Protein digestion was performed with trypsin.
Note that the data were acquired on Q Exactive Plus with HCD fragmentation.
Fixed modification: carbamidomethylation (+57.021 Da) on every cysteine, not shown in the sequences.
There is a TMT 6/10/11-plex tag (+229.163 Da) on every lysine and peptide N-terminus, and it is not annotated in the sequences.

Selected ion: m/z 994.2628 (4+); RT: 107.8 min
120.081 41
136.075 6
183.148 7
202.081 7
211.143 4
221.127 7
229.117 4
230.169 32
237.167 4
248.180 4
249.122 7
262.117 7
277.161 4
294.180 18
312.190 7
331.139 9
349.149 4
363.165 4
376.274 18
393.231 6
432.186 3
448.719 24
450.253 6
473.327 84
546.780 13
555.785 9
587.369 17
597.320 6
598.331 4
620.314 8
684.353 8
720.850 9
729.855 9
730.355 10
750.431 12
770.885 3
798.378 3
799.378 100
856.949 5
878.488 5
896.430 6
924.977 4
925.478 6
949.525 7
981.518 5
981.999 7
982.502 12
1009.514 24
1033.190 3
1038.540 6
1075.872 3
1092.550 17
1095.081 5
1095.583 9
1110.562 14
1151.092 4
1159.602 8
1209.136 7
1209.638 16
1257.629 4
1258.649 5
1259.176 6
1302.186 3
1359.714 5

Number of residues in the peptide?
Its length is 30 residues.

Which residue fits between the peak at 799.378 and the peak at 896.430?
Spacing 97.052 -> proline (P), residue mass 97.053.

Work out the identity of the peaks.
ion	m/z
F immonium	120.081
Y immonium	136.075
int PL-CO	183.148
int NS	202.081
int PL	211.143
int TF-CO	221.127
int VE	229.117
intact tag	230.169
y2++	237.167
int TF	249.122
int FN	262.117
int PLT-H2O	294.180
int PLT	312.190
int FNS-H2O	331.139
int FNS	349.149
int TFN	363.165
y1	376.274
b1	393.231
b2	450.253
y2	473.327
y3	587.369
b3	597.320
b4	684.353
y4	750.431
b5	799.378
y5	878.488
b6	896.430
y13++	924.977
y13++ iso1	925.478
y6	949.525
a7	981.518
y14++	981.999
y14++ iso1	982.502
b7	1009.514
y15++	1038.540
b8-H2O	1092.550
y16++	1095.081
y16++ iso1	1095.583
b8	1110.562
y17-NH3++	1151.092
y17++	1159.602
y18++	1209.136
y18++ iso1	1209.638
b9	1257.629
y20++	1302.186

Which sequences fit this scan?
YGFSDPLTFNSVVELINHYRNESLAQYNPK (prob. 0.99)

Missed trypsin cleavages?
1 missed: after R20.

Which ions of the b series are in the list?
b1, b2, b3, b4, b5, b6, b7, b8 and b9.